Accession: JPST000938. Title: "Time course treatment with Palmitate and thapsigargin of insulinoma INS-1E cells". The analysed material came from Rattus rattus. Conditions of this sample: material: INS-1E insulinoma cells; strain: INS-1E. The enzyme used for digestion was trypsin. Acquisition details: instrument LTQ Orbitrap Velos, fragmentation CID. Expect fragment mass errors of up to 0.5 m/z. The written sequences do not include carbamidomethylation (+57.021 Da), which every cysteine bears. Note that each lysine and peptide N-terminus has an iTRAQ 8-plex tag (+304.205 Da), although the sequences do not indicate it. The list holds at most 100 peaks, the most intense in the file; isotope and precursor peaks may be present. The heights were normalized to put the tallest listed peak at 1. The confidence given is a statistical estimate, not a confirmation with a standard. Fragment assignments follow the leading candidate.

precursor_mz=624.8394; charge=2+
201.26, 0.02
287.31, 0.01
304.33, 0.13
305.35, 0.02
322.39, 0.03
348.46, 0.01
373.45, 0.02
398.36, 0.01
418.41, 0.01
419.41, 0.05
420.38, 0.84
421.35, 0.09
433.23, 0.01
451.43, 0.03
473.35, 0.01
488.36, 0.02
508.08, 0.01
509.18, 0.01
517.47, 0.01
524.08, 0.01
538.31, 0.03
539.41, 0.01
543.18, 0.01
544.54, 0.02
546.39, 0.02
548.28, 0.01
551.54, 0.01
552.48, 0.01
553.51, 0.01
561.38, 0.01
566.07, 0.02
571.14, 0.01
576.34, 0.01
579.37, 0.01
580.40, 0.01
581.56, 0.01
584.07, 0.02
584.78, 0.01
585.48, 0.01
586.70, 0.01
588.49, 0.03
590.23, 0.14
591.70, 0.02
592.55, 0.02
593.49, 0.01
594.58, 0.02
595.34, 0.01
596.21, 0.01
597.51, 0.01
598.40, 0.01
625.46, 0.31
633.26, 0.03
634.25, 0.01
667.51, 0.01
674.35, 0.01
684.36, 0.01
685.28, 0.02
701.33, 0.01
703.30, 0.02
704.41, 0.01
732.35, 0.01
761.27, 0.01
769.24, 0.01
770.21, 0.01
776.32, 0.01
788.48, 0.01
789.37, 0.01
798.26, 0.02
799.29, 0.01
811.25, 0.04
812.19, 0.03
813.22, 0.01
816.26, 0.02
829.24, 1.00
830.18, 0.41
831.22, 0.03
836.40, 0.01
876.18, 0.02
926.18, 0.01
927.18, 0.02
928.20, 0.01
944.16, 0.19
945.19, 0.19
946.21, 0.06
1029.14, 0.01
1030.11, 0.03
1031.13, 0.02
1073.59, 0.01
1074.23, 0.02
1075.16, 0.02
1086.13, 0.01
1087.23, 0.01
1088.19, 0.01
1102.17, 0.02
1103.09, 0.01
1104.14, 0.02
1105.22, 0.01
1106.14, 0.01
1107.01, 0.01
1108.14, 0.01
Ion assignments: 304.33 y2, 546.39 y4, 633.26 y5, 829.24 y7, 420.38 b1, 703.30 b4, 945.19 b6, 811.25 y7-H2O, 685.28 b4-H2O, 588.49 a3, 421.35 b1 isotope, 634.25 y5 isotope, 704.41 b4 isotope, 812.19 y7-H2O isotope, 830.18 y7 isotope, 946.21 b6 isotope
Possible sequences:
- DPVSIEER (0.50)
- DPVSLEER (0.50)
Neutral mass: 1247.664 Da